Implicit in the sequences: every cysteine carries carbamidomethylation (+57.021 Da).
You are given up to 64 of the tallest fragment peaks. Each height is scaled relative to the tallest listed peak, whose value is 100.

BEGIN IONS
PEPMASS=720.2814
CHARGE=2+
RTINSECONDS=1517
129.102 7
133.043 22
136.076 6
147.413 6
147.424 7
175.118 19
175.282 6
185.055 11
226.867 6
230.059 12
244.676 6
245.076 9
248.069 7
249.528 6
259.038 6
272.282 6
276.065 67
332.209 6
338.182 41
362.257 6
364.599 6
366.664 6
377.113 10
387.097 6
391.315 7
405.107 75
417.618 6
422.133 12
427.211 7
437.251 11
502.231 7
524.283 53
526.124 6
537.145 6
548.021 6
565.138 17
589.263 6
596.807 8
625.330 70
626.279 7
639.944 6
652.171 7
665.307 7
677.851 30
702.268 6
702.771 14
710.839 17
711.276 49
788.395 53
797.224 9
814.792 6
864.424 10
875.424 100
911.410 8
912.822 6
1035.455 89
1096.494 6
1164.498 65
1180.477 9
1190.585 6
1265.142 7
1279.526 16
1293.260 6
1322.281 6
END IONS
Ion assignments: 175.118 is y1 +R | 338.182 is y2 +Y | 437.251 is y3 +V | 524.283 is y4 +S | 625.330 is y5 +T | 788.395 is y6 +Y | 875.424 is y7 +S | 1035.455 is y8 +C | 1164.498 is y9 +E | 1279.526 is y10 +D | 276.065 is b2 +CD | 405.107 is b3 +E | 565.138 is b4 +C | 652.171 is b5 +S | 387.097 is b3-H2O | 797.224 is b6-H2O | 133.043 is a1 | 248.069 is a2 | 377.113 is a3 | 537.145 is a4 | 711.276 is p-H2O^2 | 245.076 is internal DE | 136.076 is imm. Y
Suggested sequence: CDECSYTSVYR
Match confidence: 99%
Also possible: n/a
Modifications: only the fixed ones | Calculated monoisotopic mass: 1438.5493 Da | Precursor error: -0.7 ppm | Share of listed intensity explained: 71% | Residues whose order the peaks leave open: none

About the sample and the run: The sample: run type: standard. Spectra were acquired by HCD fragmentation. Material: synthetic peptides.